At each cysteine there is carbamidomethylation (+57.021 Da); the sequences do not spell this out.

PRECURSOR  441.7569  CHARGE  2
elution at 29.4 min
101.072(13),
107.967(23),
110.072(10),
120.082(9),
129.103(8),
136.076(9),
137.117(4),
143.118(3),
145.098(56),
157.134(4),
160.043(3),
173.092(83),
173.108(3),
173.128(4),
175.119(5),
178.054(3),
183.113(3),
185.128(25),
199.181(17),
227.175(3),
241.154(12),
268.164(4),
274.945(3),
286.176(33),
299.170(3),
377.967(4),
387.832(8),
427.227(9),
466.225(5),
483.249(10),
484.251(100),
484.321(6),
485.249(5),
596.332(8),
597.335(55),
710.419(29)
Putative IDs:
- TALLGGGQR(+10) (prob. 99%)
PTMs: a heavy SILAC label on R9
Formula: C30[13C]6H65N9[15N]4O12
Mass error: +3.9 ppm
Share of listed intensity explained: 74%
From protein: Propionyl-CoA carboxylase beta chain, mitochondrial (PCCB, P05166)
Measured neutral mass: 881.499 Da
Residues whose order the peaks leave open: T1-A2, G6-Q8
Fragment matches:
  185.128 y1
  427.227 y4
  484.251 y5
  597.335 y6
  299.170 y6++
  710.419 y7
  173.092 b2
  286.176 b3
  268.164 b3-H2O
  145.098 a2
  199.181 internal LL-CO
  227.175 internal LL
  101.072 immonium Q

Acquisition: Sample details: organism: Homo sapiens; hepatitis C virus; strain: Huh7.5; material: cell lysate streptavidin pull-down; extract: biotinylated proteins, streptavidin enrichment, in-gel trypsin digest. The digest was prepared with trypsin. For these measurements the instrument was Q Exactive and fragmentation was done by HCD.